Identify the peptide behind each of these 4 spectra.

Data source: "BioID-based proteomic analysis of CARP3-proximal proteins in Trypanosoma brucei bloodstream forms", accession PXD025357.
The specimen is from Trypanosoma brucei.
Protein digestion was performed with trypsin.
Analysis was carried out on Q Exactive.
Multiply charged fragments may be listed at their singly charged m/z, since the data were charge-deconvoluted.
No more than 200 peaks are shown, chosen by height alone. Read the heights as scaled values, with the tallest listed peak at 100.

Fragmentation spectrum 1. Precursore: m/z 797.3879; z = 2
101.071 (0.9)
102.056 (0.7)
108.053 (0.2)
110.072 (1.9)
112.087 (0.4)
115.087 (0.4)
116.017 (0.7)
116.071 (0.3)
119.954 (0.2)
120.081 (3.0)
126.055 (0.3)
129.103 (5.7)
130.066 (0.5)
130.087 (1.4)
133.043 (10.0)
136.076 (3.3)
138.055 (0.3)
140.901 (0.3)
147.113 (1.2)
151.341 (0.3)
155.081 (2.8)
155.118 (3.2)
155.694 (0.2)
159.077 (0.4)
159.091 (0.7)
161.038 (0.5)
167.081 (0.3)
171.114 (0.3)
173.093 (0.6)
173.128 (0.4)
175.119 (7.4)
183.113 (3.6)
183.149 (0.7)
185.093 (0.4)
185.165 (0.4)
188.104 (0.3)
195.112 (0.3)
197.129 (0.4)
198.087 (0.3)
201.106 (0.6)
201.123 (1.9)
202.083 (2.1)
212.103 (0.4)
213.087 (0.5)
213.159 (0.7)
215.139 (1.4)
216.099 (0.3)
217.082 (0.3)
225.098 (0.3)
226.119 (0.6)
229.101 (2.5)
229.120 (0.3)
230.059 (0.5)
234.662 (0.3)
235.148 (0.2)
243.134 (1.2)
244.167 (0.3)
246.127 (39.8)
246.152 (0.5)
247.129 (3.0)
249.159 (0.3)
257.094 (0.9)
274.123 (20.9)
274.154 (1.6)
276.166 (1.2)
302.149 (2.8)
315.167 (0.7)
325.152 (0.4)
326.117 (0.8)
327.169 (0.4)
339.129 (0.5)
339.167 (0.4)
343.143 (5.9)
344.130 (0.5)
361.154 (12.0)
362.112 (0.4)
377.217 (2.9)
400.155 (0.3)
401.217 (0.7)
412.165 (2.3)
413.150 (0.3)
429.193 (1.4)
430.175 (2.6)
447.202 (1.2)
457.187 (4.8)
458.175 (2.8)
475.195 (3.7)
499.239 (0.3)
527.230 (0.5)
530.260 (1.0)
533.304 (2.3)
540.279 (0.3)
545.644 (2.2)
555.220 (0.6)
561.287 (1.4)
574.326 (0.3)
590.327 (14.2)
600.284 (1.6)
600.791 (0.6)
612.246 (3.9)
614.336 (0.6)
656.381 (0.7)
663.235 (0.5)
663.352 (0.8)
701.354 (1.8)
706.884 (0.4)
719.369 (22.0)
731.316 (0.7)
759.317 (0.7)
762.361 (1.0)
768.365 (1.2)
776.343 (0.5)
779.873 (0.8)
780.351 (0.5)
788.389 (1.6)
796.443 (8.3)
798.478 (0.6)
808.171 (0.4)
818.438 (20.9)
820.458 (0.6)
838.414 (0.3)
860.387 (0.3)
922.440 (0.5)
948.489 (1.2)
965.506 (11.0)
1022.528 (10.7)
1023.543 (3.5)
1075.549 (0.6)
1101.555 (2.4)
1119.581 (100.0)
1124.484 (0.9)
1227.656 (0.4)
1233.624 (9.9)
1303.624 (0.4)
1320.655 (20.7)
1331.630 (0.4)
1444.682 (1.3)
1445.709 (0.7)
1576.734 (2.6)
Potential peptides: {"C(cam)LSNPGFVEGGVTTR": "firm, 99%"}
Modifications: carbamidomethylation on C1
Theoretical neutral mass: 1592.7617 Da
Precursor mass error: -0.3 ppm
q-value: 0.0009
Source protein: 3-methylcrotonyl-CoA carboxylase, putative (Tb08.10K10.840, Q57YQ4)
Organism: Trypanosoma brucei
Marked peaks:
102.06 → Imm-E
112.09 → Imm-R-NH3
120.08 → Imm-F
133.04 → a1
155.08 → internal PG
173.13 → internal LS-CO
175.12 → y1
183.11 → internal LS-H2O
201.12 → internal LS
202.08 → internal SN
212.10 → internal NP
229.12 → internal VE
246.13 → a2
247.13 → a2 M+1
274.12 → b2
276.17 → y2
302.15 → internal PGF
315.17 → internal LSN
343.14 → b3-H2O
361.15 → b3
377.22 → y3
401.22 → internal PGFV
447.20 → a4
457.19 → b4-H2O
458.18 → b4-NH3
475.20 → b4
530.26 → internal PGFVE
533.30 → y5
555.22 → b5-NH3
590.33 → y6
612.25 → b6-NH3
701.35 → y7-H2O
719.37 → y7
759.32 → b7-NH3
776.34 → b7
788.39 → p-H2O++
818.44 → y8
965.51 → y9
1022.53 → y10
1119.58 → y11
1233.62 → y12
1303.62 → y13-NH3
1320.66 → y13

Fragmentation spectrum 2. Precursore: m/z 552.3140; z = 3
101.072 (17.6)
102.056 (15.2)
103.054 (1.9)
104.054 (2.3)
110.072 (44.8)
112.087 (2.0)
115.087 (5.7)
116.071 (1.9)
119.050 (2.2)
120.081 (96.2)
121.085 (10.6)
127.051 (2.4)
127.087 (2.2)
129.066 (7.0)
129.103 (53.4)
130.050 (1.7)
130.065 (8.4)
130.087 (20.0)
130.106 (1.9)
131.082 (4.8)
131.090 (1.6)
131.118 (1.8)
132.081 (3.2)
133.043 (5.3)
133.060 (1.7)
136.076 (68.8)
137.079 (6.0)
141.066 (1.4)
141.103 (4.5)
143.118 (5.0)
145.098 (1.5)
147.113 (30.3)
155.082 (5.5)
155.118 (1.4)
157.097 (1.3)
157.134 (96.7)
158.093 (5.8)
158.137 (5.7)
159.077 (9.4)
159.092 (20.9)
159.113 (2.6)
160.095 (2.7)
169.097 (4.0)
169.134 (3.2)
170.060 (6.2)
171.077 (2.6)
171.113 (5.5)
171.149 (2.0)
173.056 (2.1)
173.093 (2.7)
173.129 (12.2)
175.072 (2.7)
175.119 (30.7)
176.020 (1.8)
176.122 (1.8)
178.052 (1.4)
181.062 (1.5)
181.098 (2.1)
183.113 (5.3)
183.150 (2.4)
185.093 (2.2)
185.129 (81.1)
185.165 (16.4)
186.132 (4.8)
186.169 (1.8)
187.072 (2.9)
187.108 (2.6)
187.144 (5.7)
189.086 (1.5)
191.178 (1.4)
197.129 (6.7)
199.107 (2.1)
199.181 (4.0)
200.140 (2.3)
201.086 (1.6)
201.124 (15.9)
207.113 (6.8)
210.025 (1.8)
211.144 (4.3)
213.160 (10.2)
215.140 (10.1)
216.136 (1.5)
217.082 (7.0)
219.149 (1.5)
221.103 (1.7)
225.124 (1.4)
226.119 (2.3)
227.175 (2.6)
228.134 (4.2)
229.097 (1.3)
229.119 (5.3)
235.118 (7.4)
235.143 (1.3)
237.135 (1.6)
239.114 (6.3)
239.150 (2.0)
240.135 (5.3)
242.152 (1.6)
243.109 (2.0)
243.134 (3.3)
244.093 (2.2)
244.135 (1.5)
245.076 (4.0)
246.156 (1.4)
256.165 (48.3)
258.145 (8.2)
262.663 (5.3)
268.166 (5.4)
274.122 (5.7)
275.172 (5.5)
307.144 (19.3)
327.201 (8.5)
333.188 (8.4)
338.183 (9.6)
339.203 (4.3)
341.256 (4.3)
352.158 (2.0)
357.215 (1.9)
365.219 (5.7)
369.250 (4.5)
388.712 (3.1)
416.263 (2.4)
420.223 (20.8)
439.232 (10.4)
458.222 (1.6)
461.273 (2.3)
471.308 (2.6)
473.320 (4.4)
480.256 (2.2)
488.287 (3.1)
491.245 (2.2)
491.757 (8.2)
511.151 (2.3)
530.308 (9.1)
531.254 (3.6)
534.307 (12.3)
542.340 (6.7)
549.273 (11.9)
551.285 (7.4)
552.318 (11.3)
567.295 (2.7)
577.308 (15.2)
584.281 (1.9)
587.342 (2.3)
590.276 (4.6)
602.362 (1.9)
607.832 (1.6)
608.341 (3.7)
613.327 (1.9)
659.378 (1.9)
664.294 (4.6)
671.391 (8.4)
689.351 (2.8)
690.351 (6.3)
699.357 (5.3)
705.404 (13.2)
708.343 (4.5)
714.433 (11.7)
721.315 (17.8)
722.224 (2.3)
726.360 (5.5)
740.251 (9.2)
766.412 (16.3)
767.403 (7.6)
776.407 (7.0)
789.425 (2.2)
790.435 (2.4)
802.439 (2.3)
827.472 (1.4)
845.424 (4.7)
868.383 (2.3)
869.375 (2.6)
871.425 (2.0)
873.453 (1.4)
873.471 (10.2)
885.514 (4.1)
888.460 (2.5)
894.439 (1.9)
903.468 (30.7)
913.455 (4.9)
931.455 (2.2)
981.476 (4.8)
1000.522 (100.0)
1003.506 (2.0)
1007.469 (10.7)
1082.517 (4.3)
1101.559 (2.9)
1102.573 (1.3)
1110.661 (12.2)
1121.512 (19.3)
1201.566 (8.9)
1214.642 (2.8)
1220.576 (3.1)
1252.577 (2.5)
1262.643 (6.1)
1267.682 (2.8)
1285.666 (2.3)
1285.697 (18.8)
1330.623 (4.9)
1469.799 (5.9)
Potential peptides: {"IAAIALTPHGTFSVQK as its M+1 isotope": "firm, 99%"}
Modifications: none
Theoretical neutral mass: 1652.9250 Da
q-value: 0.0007
Source protein: Pumillio RNA binding protein, putative (Tb10.100.0190, Q38CK7)
Organism: Trypanosoma brucei
Marked peaks:
101.07 → Imm-Q
110.07 → Imm-H
120.08 → Imm-F
121.09 → Imm-F M+1
129.10 → y1-H2O
130.09 → y1-NH3
131.08 → internal GT-CO
131.09 → y1-NH3 M+1
141.07 → internal GT-H2O
147.11 → y1
157.13 → a2
158.14 → a2 M+1
159.08 → internal GT
159.11 → internal SV-CO
169.10 → internal SV-H2O
171.11 → internal TP-CO
181.10 → internal TP-H2O
185.13 → b2
186.13 → b2 M+1
187.11 → internal SV
187.14 → internal LT-CO
197.13 → internal LT-H2O
199.11 → internal TP
200.14 → internal VQ-CO
215.14 → internal LT
228.13 → internal VQ
235.12 → internal PH
256.17 → b3
258.15 → y2-NH3
275.17 → y2
327.20 → internal AAIA
341.26 → a4
357.22 → y3-NH3
369.25 → b4
461.27 → y4
491.76 → y9-H2O++
607.83 → y11++
608.34 → y5
766.41 → y7
827.47 → p++
903.47 → y8
1000.52 → y9
1267.68 → y12-H2O
1285.70 → y12

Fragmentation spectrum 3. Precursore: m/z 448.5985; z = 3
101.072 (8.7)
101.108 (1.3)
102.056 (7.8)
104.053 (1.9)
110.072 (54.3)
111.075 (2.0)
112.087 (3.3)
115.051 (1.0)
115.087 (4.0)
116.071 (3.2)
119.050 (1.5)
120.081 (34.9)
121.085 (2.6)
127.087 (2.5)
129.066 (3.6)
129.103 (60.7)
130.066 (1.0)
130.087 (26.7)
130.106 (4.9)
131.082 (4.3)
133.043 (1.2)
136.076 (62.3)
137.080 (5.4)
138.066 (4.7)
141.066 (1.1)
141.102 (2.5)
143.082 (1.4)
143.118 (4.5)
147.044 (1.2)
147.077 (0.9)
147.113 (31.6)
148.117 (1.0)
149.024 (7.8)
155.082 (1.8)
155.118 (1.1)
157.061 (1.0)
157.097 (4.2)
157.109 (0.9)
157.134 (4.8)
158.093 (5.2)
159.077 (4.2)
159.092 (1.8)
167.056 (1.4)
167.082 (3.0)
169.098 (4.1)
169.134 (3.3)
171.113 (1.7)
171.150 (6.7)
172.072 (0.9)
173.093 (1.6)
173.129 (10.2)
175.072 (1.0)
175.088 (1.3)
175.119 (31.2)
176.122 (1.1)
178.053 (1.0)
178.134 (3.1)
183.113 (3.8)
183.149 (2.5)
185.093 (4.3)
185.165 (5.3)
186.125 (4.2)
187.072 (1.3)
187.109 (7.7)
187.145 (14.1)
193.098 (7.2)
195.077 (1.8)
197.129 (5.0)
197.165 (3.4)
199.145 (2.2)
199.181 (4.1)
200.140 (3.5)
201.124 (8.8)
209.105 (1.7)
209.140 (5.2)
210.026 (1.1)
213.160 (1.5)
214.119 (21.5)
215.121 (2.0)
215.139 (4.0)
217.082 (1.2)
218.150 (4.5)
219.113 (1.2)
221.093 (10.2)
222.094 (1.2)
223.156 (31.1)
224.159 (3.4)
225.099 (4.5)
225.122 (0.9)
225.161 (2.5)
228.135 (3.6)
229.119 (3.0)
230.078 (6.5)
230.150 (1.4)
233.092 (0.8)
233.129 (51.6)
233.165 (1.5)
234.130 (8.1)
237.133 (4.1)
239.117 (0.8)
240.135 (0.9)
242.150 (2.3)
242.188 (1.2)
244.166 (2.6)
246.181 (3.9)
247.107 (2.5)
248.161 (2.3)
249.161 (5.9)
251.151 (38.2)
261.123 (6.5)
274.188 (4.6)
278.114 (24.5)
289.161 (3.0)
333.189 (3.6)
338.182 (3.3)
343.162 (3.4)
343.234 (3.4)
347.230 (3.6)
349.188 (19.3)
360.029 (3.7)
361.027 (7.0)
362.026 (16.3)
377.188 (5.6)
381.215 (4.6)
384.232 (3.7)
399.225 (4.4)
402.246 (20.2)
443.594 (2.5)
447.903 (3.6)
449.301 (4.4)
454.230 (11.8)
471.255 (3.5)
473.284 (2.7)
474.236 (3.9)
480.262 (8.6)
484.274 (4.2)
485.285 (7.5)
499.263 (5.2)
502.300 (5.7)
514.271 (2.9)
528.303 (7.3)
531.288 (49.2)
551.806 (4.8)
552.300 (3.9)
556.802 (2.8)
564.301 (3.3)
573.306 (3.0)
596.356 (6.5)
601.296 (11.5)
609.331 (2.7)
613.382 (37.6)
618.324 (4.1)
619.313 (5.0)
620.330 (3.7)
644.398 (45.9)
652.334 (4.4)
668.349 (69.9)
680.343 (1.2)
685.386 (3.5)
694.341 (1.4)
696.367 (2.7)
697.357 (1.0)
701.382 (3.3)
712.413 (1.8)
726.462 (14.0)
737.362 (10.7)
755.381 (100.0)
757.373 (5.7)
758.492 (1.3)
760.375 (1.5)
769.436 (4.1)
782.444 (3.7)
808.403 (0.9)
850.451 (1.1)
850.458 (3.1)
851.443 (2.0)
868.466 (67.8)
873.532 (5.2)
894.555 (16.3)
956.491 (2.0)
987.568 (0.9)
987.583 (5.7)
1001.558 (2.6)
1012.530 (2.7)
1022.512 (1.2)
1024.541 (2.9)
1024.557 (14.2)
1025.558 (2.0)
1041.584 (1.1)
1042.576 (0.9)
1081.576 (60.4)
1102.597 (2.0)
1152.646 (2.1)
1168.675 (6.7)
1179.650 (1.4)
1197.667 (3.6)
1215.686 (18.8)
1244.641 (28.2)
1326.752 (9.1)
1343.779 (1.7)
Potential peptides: {"KLDNFINRPVK": "firm, 99%"}
Modifications: none
Theoretical neutral mass: 1342.7721 Da
Precursor mass error: +1.2 ppm
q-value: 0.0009
Source protein: Bifunctional ligase/repressor BirA (birA, P06709)
Organism: Escherichia coli
Marked peaks:
101.11 → a1
112.09 → Imm-R-NH3
120.08 → Imm-F
121.09 → Imm-F M+1
129.10 → y1-H2O
130.09 → y1-NH3
130.11 → y1-H2O M+1
147.11 → y1
148.12 → y1 M+1
242.19 → b2
246.18 → y2
343.23 → y3
454.23 → b4-NH3
471.26 → b4
551.81 → y9++
596.36 → y5-NH3
601.30 → b5-NH3
613.38 → y5
618.32 → b5
726.46 → y6
873.53 → y7
987.58 → y8
1001.56 → b8
1081.58 → b9-NH3
1102.60 → y9
1179.65 → b10-H2O
1197.67 → b10
1215.69 → y10
1343.78 → p

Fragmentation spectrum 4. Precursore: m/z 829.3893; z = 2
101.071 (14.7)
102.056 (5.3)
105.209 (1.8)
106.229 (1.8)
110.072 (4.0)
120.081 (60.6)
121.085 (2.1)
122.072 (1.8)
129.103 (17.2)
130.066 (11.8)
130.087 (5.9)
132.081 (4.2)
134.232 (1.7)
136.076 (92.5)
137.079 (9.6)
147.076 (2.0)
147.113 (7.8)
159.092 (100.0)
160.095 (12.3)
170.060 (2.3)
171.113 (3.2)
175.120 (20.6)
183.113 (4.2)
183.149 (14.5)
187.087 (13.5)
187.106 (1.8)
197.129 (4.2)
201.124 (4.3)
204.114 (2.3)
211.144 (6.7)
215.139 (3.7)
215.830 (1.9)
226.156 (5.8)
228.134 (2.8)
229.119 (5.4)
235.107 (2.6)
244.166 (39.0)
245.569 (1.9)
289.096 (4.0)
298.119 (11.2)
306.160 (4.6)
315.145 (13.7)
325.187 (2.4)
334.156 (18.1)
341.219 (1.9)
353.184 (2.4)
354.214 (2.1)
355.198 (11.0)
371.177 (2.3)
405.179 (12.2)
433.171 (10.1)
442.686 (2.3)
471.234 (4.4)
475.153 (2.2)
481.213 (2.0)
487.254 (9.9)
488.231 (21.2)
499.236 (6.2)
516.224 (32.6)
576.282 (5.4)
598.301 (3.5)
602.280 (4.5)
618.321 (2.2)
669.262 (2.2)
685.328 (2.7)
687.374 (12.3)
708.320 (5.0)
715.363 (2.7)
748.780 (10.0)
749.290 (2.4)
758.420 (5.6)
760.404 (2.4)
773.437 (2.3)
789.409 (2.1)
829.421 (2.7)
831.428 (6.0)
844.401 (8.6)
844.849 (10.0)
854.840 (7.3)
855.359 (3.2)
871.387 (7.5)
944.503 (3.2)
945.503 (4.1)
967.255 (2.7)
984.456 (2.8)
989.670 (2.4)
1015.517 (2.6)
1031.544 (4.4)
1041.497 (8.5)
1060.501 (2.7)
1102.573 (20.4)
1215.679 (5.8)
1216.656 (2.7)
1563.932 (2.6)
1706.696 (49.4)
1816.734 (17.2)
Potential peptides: {"PLC(cam)QVSEELDDQPK": "good, 90%"}
Modifications: carbamidomethylation on C3
Theoretical neutral mass: 1656.7665 Da
Precursor mass error: -1.5 ppm
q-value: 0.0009
Source protein: Variant surface glycoprotein MITAT 1.2 (P26332)
Organism: Trypanosoma brucei
Marked peaks:
101.07 → Imm-Q
102.06 → Imm-E
129.10 → y1-H2O
130.09 → y1-NH3
147.11 → y1
183.15 → a2
211.14 → b2
226.16 → y2-H2O
244.17 → y2
354.21 → y3-H2O
355.20 → y3-NH3
371.18 → b3
487.25 → y4
499.24 → b4
598.30 → b5
602.28 → y5
685.33 → b6
715.36 → y6
844.40 → y7